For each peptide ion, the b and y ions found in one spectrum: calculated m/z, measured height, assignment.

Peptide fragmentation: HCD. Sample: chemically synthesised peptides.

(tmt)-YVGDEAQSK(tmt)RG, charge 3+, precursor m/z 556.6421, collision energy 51
(232.140,150) [y2]
(295.203,30) [y3²⁺]
(393.234,969) [b1]
(438.267,130) [y6²⁺]
(492.302,320) [b2]
(502.788,160) [y7²⁺]
(549.323,330) [b3]
(588.812,40) [y9²⁺]
(638.346,30) [y10²⁺]
(664.350,999) [b4]
(676.430,50) [y4]
(793.393,330) [b5]
(864.430,70) [b6]
(875.526,60) [y6]
(1004.569,30) [y7]
(1176.617,100) [y9]

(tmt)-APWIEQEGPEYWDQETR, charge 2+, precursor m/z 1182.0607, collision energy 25
(175.119,80) [y1]
(276.167,240) [y2]
(301.207,999) [b1]
(398.260,30) [b2]
(405.209,40) [y3]
(533.268,679) [y4]
(584.339,140) [b3]
(648.295,90) [y5]
(697.423,220) [b4]
(826.466,250) [b5]
(834.374,80) [y6]
(954.525,90) [b6]
(997.437,120) [y7]
(1031.961,629) [y16²⁺]
(1083.567,300) [b7]
(1140.589,90) [b8]
(1223.533,90) [y9]
(1280.554,220) [y10]
(1366.684,40) [b10]
(1409.597,30) [y11]
(1529.747,20) [b11]
(1537.655,40) [y12]
(1666.698,20) [y13]
(1830.854,20) [b13]

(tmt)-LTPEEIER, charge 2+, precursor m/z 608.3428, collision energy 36
(175.119,829) [y1]
(304.162,60) [y2]
(343.254,529) [b1]
(386.695,20) [y6²⁺]
(417.246,310) [y3]
(444.302,589) [b2]
(546.288,280) [y4]
(670.397,430) [b4]
(675.331,20) [y5]
(772.384,549) [y6]
(799.440,999) [b5]
(873.431,519) [y7]
(912.524,250) [b6]
(1041.567,310) [b7]

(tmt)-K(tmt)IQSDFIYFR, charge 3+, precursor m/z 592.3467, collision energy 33
(175.119,500) [y1]
(294.218,210) [b1²⁺]
(322.187,50) [y2]
(350.760,160) [b2²⁺]
(414.789,270) [b3²⁺]
(458.305,60) [b4²⁺]
(485.251,70) [y3]
(515.818,999) [b5²⁺]
(587.428,40) [b1]
(589.353,819) [b6²⁺]
(598.335,60) [y4]
(645.895,619) [b7²⁺]
(700.512,10) [b2]
(727.426,260) [b8²⁺]
(745.403,320) [y5]
(800.961,80) [b9²⁺]
(860.430,40) [y6]
(947.462,80) [y7]
(1030.630,20) [b5]
(1075.521,70) [y8]
(1177.698,20) [b6]
(1188.605,60) [y9]

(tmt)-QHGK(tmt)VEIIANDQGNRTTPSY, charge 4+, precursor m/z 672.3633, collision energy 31
(182.081,370) [y1]
(269.113,150) [y2]
(336.883,30) [b5³⁺]
(358.229,40) [b1]
(366.166,799) [y3]
(379.898,350) [b6³⁺]
(417.592,410) [b7³⁺]
(455.287,250) [b4²⁺]
(467.214,30) [y4]
(478.966,160) [b9³⁺]
(495.288,20) [b2]
(504.821,50) [b5²⁺]
(512.246,10) [y9²⁺]
(516.980,70) [b10³⁺]
(555.323,210) [b11³⁺]
(569.343,240) [b6²⁺]
(598.009,40) [b12³⁺]
(617.016,20) [b13³⁺]
(625.885,320) [b7²⁺]
(682.427,260) [b8²⁺]
(707.064,70) [b15³⁺]
(717.945,170) [b9²⁺]
(724.362,10) [y6]
(740.747,130) [b16³⁺]
(774.429,999) [b17³⁺]
(774.967,60) [b10²⁺]
(832.480,180) [b11²⁺]
(835.791,340) [b19³⁺]
(838.405,30) [y7]
(895.427,150) [y8]
(1023.485,40) [y9]
(1138.512,20) [y10]
(1252.555,10) [y11]

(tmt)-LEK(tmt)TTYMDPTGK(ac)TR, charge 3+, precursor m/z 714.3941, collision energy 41
(175.119,220) [y1]
(276.167,30) [y2]
(343.254,120) [b1]
(415.281,50) [b3²⁺]
(446.272,20) [y3]
(465.805,40) [b4²⁺]
(472.297,110) [b2]
(503.294,50) [y4]
(516.329,120) [b5²⁺]
(597.860,90) [b6²⁺]
(604.341,40) [y5]
(663.381,30) [b7²⁺]
(701.394,999) [y6]
(720.894,230) [b8²⁺]
(816.421,20) [y7]
(829.555,10) [b3]
(835.443,10) [y12²⁺]
(947.461,20) [y8]
(984.032,10) [b13²⁺]
(1110.525,20) [y9]
(1211.573,20) [y10]
(1312.620,20) [y11]
(1440.781,10) [b8]

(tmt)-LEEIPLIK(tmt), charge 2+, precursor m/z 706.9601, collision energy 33
(343.254,140) [b1]
(376.276,280) [y1]
(472.297,160) [b2]
(489.360,110) [y2]
(601.339,549) [b3]
(602.444,30) [y3]
(699.497,999) [y4]
(714.424,609) [b4]
(811.476,30) [b5]
(812.581,130) [y5]
(924.560,110) [b6]
(941.623,90) [y6]
(1037.644,110) [b7]
(1070.666,130) [y7]

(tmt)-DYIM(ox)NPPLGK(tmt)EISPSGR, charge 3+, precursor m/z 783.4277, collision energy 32
(175.119,120) [y1]
(232.140,30) [y2]
(345.197,310) [b1]
(416.225,180) [y4]
(503.257,120) [y5]
(508.260,210) [b2]
(551.825,30) [y8²⁺]
(580.335,170) [y9²⁺]
(616.341,180) [y6]
(621.345,270) [b3]
(636.877,30) [y10²⁺]
(685.404,100) [y11²⁺]
(733.930,999) [y12²⁺]
(745.384,70) [y7]
(768.380,140) [b4]
(790.952,220) [y13²⁺]
(802.450,60) [b10²⁺]
(864.469,100) [y14²⁺]
(866.971,120) [b11²⁺]
(882.423,340) [b5]
(921.011,70) [y15²⁺]
(923.513,60) [b12²⁺]
(967.029,60) [b13²⁺]
(1087.582,60) [b16²⁺]
(1159.663,90) [y9]
(1369.800,60) [y11]
(1466.853,30) [y12]